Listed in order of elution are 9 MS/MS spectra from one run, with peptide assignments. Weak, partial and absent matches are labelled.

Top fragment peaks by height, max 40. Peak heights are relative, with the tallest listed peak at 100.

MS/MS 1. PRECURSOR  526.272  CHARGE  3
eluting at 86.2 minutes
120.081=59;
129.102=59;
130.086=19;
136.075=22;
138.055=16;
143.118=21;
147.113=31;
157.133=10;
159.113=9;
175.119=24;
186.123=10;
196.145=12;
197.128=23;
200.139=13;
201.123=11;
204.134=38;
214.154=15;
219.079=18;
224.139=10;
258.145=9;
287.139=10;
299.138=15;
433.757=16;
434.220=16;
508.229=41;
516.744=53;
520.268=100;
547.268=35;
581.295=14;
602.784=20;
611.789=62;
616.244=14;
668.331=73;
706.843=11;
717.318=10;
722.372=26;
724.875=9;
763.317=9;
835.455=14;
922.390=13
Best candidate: QLLEM[+31.9898]RPGLSGSEK
Confidence: unlikely, 35%
Assigned peaks:
129.102  y1-H2O
130.086  y1-NH3
147.113  y1
214.154  a2
224.139  b2-H2O
258.145  y2-H2O
520.268  p-H2O^3
547.268  y10^2
602.784  y11-H2O^2
611.789  y11^2
668.331  y12^2
706.843  b13-H2O^2
724.875  y13^2

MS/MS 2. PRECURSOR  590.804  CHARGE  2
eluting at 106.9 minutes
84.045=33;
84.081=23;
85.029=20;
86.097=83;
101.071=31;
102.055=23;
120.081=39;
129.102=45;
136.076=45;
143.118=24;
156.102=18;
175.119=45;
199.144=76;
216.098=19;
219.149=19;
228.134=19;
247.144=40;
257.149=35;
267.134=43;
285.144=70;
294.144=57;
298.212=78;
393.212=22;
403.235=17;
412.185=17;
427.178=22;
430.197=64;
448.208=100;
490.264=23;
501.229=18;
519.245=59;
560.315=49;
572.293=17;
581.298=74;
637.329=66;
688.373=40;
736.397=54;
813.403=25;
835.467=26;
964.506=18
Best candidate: QSEVVFSVER via the M+1 peak
Confidence: confident, 99%
Assigned peaks:
84.045  E-H2O immonium
101.071  a1
102.055  E immonium
120.081  F immonium
175.119  y1
216.098  b2
427.178  b4-NH3
490.264  y4
581.298  p-H2O^2
637.329  y5
736.397  y6
835.467  y7
964.506  y8

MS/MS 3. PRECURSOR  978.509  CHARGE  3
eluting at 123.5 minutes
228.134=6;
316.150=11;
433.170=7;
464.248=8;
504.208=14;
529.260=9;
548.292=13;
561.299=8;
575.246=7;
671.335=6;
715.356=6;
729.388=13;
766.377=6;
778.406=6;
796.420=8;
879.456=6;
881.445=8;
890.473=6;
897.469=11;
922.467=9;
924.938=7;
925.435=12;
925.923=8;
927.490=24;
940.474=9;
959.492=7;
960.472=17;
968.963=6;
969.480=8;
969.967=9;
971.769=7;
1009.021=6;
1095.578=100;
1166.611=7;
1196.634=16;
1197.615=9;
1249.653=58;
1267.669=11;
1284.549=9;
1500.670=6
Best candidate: TVDVNPVATPATPAASTAATPAPTPAPSTTR via the M+2 peak
Confidence: probable, 90%
Assigned peaks:
316.150  b3
464.248  y4
529.260  b5
548.292  y11^2
561.299  y5
729.388  y7
778.406  b8-H2O
796.420  b8
879.456  b9-H2O
897.469  b9
927.490  y9
1009.021  y22-H2O^2
1095.578  y11
1166.611  b12
1196.634  y12
1249.653  y13-H2O
1267.669  y13

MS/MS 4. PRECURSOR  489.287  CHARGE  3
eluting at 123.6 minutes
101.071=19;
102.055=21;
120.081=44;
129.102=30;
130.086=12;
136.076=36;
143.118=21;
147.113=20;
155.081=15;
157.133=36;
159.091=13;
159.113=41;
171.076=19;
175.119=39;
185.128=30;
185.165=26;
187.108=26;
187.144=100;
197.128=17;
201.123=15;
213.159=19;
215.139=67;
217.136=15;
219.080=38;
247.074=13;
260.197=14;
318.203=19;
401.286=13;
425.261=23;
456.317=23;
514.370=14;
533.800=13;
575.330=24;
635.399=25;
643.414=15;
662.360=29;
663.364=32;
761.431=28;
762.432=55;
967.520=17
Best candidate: SVVLVTETGYLKR via the M+1 peak
Confidence: possible, 60%
Assigned peaks:
102.055  E immonium
136.076  Y immonium
159.113  a2
175.119  y1
187.108  b2
533.800  y9^2
967.520  y8

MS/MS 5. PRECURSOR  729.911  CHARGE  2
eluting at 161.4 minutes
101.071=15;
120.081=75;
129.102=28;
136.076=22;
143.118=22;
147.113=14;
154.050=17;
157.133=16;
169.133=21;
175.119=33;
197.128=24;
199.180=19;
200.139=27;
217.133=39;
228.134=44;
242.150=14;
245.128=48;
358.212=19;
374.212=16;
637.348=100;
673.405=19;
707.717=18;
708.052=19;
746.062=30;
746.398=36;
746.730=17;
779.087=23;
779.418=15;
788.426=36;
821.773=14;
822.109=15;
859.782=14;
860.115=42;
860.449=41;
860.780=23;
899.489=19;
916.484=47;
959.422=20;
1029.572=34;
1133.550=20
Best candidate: LAPFLQDSVIAQR via the M+1 peak
Confidence: confident, 99%
Assigned peaks:
101.071  Q immonium
120.081  F immonium
157.133  a2
175.119  y1
358.212  internal-PFL
374.212  y3
637.348  y11^2
673.405  y6
788.426  y7
916.484  y8
1029.572  y9

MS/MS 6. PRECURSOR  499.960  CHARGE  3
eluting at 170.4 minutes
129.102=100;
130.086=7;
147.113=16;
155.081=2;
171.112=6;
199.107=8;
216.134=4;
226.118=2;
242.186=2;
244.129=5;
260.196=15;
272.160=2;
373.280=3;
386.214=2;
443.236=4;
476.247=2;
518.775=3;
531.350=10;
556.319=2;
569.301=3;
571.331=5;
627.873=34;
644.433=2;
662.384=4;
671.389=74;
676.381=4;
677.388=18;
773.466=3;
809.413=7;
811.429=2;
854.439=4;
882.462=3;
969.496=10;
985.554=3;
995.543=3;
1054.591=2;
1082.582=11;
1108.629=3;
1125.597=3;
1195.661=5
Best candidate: [+57.0215]-VSIRPDEISAILK
Confidence: probable, 85%
Assigned peaks:
129.102  a1
130.086  y1-NH3
147.113  y1
216.134  a2
226.118  b2-H2O
242.186  y2-H2O
244.129  b2
260.196  y2
272.160  internal-ISA
373.280  y3
518.775  b9-H2O^2
531.350  y5
571.331  y10^2
627.873  y11^2
644.433  y6
662.384  y12-H2O^2
671.389  y12^2
676.381  b12^2
854.439  b7
985.554  y9
1125.597  b10

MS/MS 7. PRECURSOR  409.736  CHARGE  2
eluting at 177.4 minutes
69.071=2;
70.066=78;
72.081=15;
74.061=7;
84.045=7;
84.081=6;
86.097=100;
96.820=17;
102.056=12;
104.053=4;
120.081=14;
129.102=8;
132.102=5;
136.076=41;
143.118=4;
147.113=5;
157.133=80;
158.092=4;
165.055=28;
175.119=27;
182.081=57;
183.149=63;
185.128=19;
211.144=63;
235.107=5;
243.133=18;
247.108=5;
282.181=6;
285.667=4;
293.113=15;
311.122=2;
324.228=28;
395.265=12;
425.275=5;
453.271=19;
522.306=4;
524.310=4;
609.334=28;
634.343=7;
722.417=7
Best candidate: AIPLLEY
Confidence: probable, 95%
Assigned peaks:
70.066  P immonium
84.045  E-H2O immonium
86.097  L/I immonium
102.056  E immonium
136.076  Y immonium
157.133  a2
182.081  y1
183.149  internal-IP-CO
185.128  b2
211.144  internal-IP
243.133  internal-LE
282.181  b3
293.113  y2-H2O
311.122  y2
324.228  internal-IPL
395.265  b4
453.271  internal-PLLE
634.343  y5

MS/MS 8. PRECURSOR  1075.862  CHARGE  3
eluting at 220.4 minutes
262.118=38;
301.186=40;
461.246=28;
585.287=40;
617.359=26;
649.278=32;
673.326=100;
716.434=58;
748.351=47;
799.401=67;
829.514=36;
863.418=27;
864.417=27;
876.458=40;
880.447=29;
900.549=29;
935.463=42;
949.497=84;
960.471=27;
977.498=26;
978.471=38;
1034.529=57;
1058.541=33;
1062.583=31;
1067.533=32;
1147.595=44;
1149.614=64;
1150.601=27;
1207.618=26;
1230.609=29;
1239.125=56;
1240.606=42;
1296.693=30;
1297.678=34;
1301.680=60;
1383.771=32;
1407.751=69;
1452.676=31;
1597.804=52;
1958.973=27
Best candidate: AVVEDAYPGDVIGLNNPGM[+15.9949]FSIGDTLYVGPK via the M+1 peak
Confidence: unlikely, 35%
Competing matches: AVVEDAYPGDVIGLNNP[+15.9949]GMFSIGDTLYVGPK via the M+1 peak [unlikely, 35%]; AVVEDAYPGDVIGLNN[+0.9840]PGM[+15.9949]FSIGDTLYVGPK [unlikely, 10%]; AVVEDAYPGDVIGLN[+0.9840]NPGM[+15.9949]FSIGDTLYVGPK [unlikely, 10%]
Assigned peaks (top candidate):
301.186  y3
585.287  b6
748.351  b7
799.401  y15^2
949.497  y9
1062.583  y10
1149.614  y11
1230.609  y24-NH3^2
1239.125  y24^2
1296.693  y12
1597.804  y15

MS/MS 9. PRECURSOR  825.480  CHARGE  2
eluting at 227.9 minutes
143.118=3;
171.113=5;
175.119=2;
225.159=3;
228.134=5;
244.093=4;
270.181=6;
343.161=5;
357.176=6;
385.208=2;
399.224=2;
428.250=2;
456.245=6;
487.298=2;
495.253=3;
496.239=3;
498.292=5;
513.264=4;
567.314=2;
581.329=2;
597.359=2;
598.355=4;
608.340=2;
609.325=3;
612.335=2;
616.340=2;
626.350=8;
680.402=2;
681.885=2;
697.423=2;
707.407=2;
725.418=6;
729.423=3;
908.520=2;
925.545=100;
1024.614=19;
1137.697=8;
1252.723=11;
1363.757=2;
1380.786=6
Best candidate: GLVQDLVPVLEQIAR
Confidence: confident, 99%
Assigned peaks:
143.118  a2
171.113  b2
175.119  y1
228.134  internal-VQ
244.093  internal-QD
270.181  b3
343.161  internal-VQD
357.176  internal-QDL
456.245  internal-LVQD
487.298  y4
495.253  b5-H2O
496.239  b5-NH3
513.264  b5
567.314  internal-PVLEQ
598.355  a6
608.340  b6-H2O
609.325  b6-NH3
616.340  y5
626.350  b6
681.885  y12-H2O^2
697.423  a7
707.407  b7-H2O
725.418  b7
729.423  y6
908.520  y8-NH3
925.545  y8
1024.614  y9
1137.697  y10
1252.723  y11
1363.757  y12-NH3
1380.786  y12

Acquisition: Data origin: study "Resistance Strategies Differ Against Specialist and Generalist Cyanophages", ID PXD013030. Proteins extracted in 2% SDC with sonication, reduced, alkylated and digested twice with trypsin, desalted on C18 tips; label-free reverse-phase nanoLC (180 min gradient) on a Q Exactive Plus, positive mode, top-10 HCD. Recorded for this sample: organism: Synechococcus; treatment: cyanophage infection. Digestion was done with trypsin. The technique used to fragment the peptides was HCD.